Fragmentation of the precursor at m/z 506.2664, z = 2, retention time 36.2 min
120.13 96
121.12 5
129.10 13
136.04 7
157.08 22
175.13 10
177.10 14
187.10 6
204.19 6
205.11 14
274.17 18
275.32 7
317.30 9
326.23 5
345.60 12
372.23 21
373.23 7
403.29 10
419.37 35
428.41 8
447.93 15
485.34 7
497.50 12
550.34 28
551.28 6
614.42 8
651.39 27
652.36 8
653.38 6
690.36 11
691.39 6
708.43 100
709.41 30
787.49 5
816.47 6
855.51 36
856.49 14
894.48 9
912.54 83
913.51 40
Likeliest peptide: VGFGTFEVR, probability 99%
Mods: none; Formula: C47H70N12O13; Theoretical neutral mass: 1010.5185 Da; Share of listed intensity explained: 82%; Bonds covered: 8 of 8; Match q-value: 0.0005; Organism: Ruminiclostridium cellulolyticum; Neutral mass: 1010.518 Da; Residues the ladder does not order: none
Peak labels: 120.13: Imm-F; 129.10: a2; 157.08: b2; 175.13: y1; 274.17: y2; 317.30: y5-H2O++; 326.23: y5++; 403.29: y3; 419.37: y7-H2O++; 428.41: y7++; 447.93: y8-H2O++; 497.50: prec-H2O++; 550.34: y4; 551.28: y4 isotope; 651.39: y5; 652.36: y5 isotope; 690.36: y6-H2O; 708.43: y6; 709.41: y6 isotope; 855.51: y7; 856.49: y7 isotope; 894.48: y8-H2O; 912.54: y8; 913.51: y8 isotope

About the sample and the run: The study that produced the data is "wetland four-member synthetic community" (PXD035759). Experimental condition: organism: Ruminiclostridium cellulolyticum + Desulfovibrio vulgaris + Methanospirillum hungatei + Methanosaeta concilii; strain: H10 + Hildenborough + JF-1 + GP6; material: cells (quad-culture cell pellet); medium: modified VM medium with 10 g/L cellulose. Protein digestion was performed with trypsin. Instrument used: LTQ Orbitrap Elite. Fragmentation used: HCD. Fragment tolerance: 0.5 m/z.